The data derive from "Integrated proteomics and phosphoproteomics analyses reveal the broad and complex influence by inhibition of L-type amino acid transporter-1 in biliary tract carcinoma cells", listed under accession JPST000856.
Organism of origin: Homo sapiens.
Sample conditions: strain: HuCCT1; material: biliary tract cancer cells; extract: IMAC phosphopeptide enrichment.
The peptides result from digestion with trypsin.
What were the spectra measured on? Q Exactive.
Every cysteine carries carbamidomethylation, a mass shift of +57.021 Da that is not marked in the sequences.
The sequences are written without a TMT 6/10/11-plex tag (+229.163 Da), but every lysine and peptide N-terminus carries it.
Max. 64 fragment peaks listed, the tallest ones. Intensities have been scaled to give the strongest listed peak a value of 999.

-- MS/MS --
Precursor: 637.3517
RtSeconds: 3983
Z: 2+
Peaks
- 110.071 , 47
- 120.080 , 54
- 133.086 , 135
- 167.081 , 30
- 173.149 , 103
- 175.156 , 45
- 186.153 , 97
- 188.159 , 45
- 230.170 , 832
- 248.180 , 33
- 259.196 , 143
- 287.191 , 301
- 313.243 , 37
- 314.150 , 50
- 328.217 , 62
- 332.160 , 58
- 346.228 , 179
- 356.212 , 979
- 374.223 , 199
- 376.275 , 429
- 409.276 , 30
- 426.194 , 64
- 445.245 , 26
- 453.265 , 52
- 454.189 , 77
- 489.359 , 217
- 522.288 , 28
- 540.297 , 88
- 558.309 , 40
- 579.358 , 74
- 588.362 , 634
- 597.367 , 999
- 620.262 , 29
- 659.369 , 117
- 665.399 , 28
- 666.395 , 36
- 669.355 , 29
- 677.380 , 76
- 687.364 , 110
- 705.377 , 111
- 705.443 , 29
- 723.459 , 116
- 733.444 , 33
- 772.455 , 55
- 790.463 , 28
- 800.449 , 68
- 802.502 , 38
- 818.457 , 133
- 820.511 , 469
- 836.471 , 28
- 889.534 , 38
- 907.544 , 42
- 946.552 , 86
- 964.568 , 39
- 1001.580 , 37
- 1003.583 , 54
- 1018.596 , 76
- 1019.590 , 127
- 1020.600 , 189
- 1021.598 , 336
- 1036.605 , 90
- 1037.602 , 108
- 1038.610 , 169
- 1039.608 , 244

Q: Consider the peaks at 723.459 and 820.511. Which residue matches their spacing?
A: Taking the difference yields 97.052, in agreement with proline (P), residue mass 97.053.

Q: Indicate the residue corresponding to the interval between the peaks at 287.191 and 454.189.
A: Gap: 166.998 | Match: serine (S) with phosphorylation | Residue mass: 166.998

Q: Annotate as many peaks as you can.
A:
120.080  Imm-F
230.170  tag ion
259.196  a1
287.191  b1
314.150  PSF-H2O internal
332.160  PSF internal
356.212  b2-H3PO4
376.275  y1
426.194  a2
445.245  PSFL internal
453.265  b3-H3PO4
454.189  b2
489.359  y2
540.297  b4-H3PO4
588.362  parent-H3PO4²⁺
620.262  b4-H2O
687.364  b5-H3PO4
705.443  y4-H2O
723.459  y4
800.449  b6-H3PO4
802.502  y5-H2O
820.511  y5
889.534  y6-H3PO4

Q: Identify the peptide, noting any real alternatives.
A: GS(ph)PSFLK (confidence 99%)

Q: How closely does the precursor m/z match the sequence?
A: The error is +0.3 ppm relative to the theoretical m/z of 637.3515.

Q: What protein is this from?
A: Protein FAM83B (FAM83B, Q5T0W9), residues 763 to 769.

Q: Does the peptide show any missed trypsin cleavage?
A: No, none.

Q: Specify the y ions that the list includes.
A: y1, y2, y4 and y5.